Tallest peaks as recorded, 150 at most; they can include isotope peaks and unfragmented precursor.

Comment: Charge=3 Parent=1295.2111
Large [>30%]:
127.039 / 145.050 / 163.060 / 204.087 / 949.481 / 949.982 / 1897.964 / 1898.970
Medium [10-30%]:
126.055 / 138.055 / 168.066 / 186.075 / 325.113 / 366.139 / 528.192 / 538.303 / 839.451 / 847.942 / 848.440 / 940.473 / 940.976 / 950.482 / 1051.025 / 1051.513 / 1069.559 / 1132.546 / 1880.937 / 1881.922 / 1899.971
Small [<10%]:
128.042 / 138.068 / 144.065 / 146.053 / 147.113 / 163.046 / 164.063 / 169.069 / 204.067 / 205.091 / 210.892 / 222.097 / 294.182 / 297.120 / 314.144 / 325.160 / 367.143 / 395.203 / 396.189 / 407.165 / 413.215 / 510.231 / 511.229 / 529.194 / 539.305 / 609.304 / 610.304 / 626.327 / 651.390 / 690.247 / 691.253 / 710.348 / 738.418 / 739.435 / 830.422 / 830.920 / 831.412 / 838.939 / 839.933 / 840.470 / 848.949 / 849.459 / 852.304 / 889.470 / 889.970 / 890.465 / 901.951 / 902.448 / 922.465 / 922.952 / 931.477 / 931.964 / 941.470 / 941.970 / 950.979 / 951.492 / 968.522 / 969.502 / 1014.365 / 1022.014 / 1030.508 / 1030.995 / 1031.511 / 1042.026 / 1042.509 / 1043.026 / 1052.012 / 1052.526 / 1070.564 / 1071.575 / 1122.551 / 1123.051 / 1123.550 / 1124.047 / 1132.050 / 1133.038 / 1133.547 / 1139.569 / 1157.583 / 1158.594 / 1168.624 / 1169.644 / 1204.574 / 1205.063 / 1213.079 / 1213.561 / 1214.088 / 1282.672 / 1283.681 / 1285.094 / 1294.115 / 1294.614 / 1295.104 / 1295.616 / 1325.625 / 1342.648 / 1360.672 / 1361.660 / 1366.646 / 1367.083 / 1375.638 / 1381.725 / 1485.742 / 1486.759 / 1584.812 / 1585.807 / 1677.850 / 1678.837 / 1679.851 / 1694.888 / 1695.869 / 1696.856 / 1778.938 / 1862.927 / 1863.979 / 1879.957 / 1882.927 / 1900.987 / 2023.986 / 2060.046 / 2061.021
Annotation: y1 +K (147.113); y2 +F (294.182); y4 +PF (538.303); y5 +L (651.390); y6 +S (738.418); y8 +ET (968.522); y9 +T (1069.559); y10 +V (1168.624); y11 +N (1282.672); y12 +V (1381.725); b3 +QGQ (314.144); b4 +V (413.215); b6 +NV (626.327); b11 (1157.583); b3-NH3 (297.120); b4-H2O (395.203); b4-NH3 (396.189); b5-NH3 (510.231); b6-NH3 (609.304); b7-NH3 (710.348); b11-H2O (1139.569); HexNAc fragment oxonium (138.055); HexNAc fragment oxonium (144.065); HexNAc-2H2O oxonium (168.066); HexNAc-H2O oxonium (186.075); HexNAc oxonium (204.087); HexHexNAc oxonium (366.139); Hex2HexNAc oxonium (528.192); Y0++ (847.942); Y1++ (949.481); Y2++ (1051.025); Y3++ (1132.050); Y4++ (1213.079); Y0 (1694.888); Y1 (1897.964); HexNAc-2H2O oxonium M+1 (169.069); HexNAc oxonium M+1 (205.091); HexHexNAc oxonium M+1 (367.143); Hex2HexNAc oxonium M+1 (529.194); y4 M+1 (539.305); b6-NH3 M+1 (610.304); Y0++ M+1 (848.440); Y0++ M+2 (848.949); Y1++ M+1 (949.982); Y1++ M+2 (950.482); Y1++ M+3 (950.979); y9 M+1 (1070.564); y9 M+2 (1071.575); Y3++ M+1 (1132.546); Y3++ M+2 (1133.038); Y3++ M+3 (1133.547); b11 M+1 (1158.594); y11 M+1 (1283.681); Y1 M+1 (1898.970); Y1 M+2 (1899.971); Y1 M+3 (1900.987)
Peptide candidates: {"QGQVN(+2188.74)VTETSLPFFK": "strong"}
Theoretical neutral mass: 3882.6073 Da
Mass error: +1.1 ppm
Backbone bonds with an ion: 10 of 14
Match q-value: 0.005
Source protein: glucan 1,4-alpha-glucosidase (AO090003000321, Q2ULP9)

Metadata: The study's record names Lathyrus oleraceus and Aspergillus oryzae RIB40. Recorded for this sample: material: aqueous extract of colonized pea; time: 7 days; medium: whole yellow pea (solid-state fermentation). The digest was prepared with trypsin. The instrument used was Orbitrap Exploris 480.